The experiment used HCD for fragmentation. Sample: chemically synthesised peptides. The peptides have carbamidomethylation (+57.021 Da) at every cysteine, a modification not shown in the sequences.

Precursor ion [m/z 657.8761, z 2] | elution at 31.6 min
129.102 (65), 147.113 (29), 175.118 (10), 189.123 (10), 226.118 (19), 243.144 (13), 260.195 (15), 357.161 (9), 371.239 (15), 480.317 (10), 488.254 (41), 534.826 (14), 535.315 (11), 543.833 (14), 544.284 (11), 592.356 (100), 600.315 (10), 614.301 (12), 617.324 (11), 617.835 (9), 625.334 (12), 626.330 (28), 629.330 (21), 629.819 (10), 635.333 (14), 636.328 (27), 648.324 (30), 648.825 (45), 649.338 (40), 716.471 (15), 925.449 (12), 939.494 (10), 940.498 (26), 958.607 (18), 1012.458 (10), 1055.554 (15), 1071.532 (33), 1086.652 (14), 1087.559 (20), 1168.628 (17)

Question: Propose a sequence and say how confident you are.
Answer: MPQEITNKILK (0.99)

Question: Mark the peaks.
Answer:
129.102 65 y1-H2O
147.113 29 y1
175.118 10 ?
189.123 10 ?
226.118 19 ?
243.144 13 ?
260.195 15 y2
357.161 9 b3
371.239 15 ?
480.317 10 ?
488.254 41 ?
534.826 14 y9-H2O++
535.315 11 y9-NH3++
543.833 14 y9++
544.284 11 ?
592.356 100 y10++
600.315 10 ?
614.301 12 ?
617.324 11 ?
617.835 9 ?
625.334 12 ?
626.330 28 ?
629.330 21 ?
629.819 10 ?
635.333 14 ?
636.328 27 ?
648.324 30 ?
648.825 45 ?
649.338 40 ?
716.471 15 y6
925.449 12 b8-NH3
939.494 10 ?
940.498 26 ?
958.607 18 y8
1012.458 10 ?
1055.554 15 b9
1071.532 33 ?
1086.652 14 y9
1087.559 20 ?
1168.628 17 b10

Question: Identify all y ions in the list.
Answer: y1, y2, y6, y8, y9 and y10.